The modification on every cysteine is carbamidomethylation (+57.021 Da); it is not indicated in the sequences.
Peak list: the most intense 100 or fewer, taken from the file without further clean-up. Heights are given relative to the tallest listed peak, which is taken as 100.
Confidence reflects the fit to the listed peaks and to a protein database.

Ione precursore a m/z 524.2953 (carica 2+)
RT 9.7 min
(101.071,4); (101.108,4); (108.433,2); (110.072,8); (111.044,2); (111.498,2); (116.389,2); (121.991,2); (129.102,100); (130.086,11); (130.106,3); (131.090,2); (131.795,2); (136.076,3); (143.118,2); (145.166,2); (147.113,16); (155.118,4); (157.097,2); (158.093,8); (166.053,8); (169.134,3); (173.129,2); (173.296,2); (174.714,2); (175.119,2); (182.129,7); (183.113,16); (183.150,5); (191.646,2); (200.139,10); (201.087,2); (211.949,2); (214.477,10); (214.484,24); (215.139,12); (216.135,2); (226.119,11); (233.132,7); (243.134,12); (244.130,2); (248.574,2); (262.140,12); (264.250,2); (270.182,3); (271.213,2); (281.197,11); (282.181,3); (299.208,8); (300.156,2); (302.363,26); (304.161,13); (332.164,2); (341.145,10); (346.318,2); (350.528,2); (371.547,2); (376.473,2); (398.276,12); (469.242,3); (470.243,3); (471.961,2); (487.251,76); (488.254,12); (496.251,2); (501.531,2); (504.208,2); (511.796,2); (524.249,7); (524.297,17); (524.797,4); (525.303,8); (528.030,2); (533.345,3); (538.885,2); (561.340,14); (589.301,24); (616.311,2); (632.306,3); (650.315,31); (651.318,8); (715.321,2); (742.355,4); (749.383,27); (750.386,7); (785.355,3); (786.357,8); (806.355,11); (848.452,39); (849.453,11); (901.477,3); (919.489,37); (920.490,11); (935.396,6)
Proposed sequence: KAVVYPQDK (confidence 0.99)
Chemical formula: C48H78N12O14; Backbone bonds with an ion: 7 of 8; Protein: LPS-assembly protein LptD (lptD, Q5ZYR4); Residues: 149-157; Neutral mass: 1046.576 Da; Order not shown by the fragments: P6-Q7
Peak identities: 101.071 imm. Q, 101.108 a1, 129.102 y1-H2O, 130.086 y1-NH3, 130.106 y1-H2O M+1, 131.090 y1-NH3 M+1, 136.076 imm. Y, 147.113 y1, 182.129 b2-H2O, 183.113 b2-NH3, 200.139 b2, 226.119 internal PQ, 244.130 y4(2+), 262.140 y2, 270.182 internal AVV, 271.213 a3, 281.197 b3-H2O, 282.181 b3-NH3, 299.208 b3, 341.145 internal PQD, 398.276 b4, 469.242 y4-H2O, 487.251 y4, 488.254 internal VYPQ, 504.208 internal YPQD, 524.297 p(2+), 524.797 p(2+) M+1, 533.345 a5, 561.340 b5, 632.306 y5-H2O, 650.315 y5, 651.318 y5 M+1, 749.383 y6, 750.386 y6 M+1, 848.452 y7, 849.453 y7 M+1, 901.477 b8, 919.489 y8, 920.490 y8 M+1

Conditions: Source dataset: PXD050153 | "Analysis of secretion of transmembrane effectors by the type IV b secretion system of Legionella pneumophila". The origin of the sample is Legionella pneumophila. Sucrose gradient membrane fractionation into 12 fractions, optional 8 M urea extraction, SDS-PAGE, in-gel trypsin/chymotrypsin digestion; Easy-nLC 1200 reversed phase 57 or 87 min gradient, Q Exactive HF data-dependent HCD. Enzyme used for proteolysis: trypsin. Fragmentation type: HCD.